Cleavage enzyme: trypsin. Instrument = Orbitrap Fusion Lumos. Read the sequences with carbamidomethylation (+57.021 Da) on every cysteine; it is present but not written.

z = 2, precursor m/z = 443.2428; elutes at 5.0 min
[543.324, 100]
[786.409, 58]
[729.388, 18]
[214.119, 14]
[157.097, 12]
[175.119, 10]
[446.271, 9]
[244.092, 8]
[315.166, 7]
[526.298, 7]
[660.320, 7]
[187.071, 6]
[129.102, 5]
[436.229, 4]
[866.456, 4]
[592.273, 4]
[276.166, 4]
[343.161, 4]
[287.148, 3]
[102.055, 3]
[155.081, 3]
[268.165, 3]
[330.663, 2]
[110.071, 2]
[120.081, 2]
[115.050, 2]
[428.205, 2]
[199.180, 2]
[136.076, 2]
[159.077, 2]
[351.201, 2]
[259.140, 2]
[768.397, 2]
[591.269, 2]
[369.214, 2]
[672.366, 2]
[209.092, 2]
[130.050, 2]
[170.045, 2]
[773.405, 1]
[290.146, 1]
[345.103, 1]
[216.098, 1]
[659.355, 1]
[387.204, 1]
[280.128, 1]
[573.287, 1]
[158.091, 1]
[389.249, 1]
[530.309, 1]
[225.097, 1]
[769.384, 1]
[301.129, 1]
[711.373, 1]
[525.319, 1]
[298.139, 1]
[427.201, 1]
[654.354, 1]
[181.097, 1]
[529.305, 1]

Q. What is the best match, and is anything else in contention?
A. VGGEPGITR
P(correct): 99%

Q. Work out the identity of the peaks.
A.
mz,ion
102.06,immonium E
115.05,int GG
129.10,a2
155.08,int PG
157.10,b2
158.09,y1-NH3
159.08,int GE-CO
175.12,y1
187.07,int GE
214.12,b3
244.09,int GGE
259.14,y2-NH3
268.17,int PGI
276.17,y2
315.17,a4
343.16,b4
369.21,int PGIT
389.25,y3
446.27,y4
525.32,y5-H2O
526.30,y5-NH3
543.32,y5
654.35,y6-H2O
672.37,y6
729.39,y7
768.40,y8-H2O
769.38,y8-NH3
786.41,y8

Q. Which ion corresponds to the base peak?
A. That's y5 at m/z 543.324, in other words the last 5 residues (PGITR), charge 1+.

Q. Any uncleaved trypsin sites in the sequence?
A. Missed sites: 0.

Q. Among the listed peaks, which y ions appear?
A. y1, y2, y3, y4, y5, y6, y7 and y8.

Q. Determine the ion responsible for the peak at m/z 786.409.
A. Ion: y8. m/z: 786.409. Corresponds to the last 8 residues (GGEPGITR), charge 1+.